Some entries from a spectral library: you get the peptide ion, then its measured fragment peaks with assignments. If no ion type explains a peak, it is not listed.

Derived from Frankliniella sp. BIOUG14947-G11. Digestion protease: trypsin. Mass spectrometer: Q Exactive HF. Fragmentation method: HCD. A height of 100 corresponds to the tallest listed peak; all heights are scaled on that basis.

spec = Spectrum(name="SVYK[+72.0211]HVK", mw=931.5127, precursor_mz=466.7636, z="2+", productMz=[110.071,129.102,130.086,136.076,147.113,159.113,187.108,237.134,246.181,338.180,364.187,373.713,383.240,423.248,437.252,501.246,583.357,600.313,659.353,687.343,746.419], ab=[14,23,10,19,19,100,19,5,7,4,3,28,13,7,4,13,13,10,2,4,79], ann=["imm H","y1-18","y1-17","imm Y","y1","a2","b2","HV internal","y2","K[+72.0211]H internal","YK[+72.0211] internal","y5^2","y3","y6^2","K[+72.0211]HV internal","YK[+72.0211]H internal","y4","VYK[+72.0211]H internal","a5","b5","y5"])
ID confidence: fairly confident, 90%

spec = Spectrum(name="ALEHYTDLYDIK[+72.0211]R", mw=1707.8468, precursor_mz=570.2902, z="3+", productMz=[110.071,136.076,157.133,175.119,185.129,201.123,229.118,251.102,267.108,279.097,301.128,358.207,375.235,383.708,415.686,423.233,430.171,451.229,488.318,517.202,586.302,603.345,614.292,715.338,766.407,812.354,830.367,879.491,915.452,925.441,943.450,1221.540], ab=[7,100,12,17,3,10,2,2,5,6,2,4,24,8,2,3,3,9,44,4,4,100,11,4,47,6,61,3,8,4,38,2], ann=["imm H","imm Y","a2","y1","b2","DL-28 internal","DL internal","YD-28 internal","EH internal","YD internal","HY internal","y2-17","y2","y5^2","b7^2","a4","EHY internal","b4","y3","HYTD internal","a5","y4","b5","b6","y5","b7-18","b7","y6","a8","b8-18","b8","b10"])
ID confidence: fairly confident, 90%